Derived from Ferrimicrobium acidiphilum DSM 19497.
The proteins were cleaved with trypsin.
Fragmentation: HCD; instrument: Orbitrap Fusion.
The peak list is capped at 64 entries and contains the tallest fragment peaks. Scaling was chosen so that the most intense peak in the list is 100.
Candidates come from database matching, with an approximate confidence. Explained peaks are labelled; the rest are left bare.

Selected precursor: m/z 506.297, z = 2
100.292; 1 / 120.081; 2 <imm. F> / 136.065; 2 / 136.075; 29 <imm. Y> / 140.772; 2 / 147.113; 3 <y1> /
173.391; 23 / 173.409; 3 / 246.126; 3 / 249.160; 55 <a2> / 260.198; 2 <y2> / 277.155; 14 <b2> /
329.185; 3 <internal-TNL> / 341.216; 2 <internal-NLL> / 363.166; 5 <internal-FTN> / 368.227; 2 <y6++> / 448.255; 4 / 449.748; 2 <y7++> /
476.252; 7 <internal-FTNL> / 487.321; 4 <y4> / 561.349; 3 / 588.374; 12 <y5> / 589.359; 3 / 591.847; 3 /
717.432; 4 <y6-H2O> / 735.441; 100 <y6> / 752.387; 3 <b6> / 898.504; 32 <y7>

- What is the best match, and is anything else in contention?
  LYFTNLLK
Match probability: 99%

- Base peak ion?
  It is y6 at m/z 735.441: the last 6 residues (FTNLLK), charge 1+.

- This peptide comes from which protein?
  Uncharacterized protein (FEAC_08730, A0A0D8FWT2), residues 186 to 193.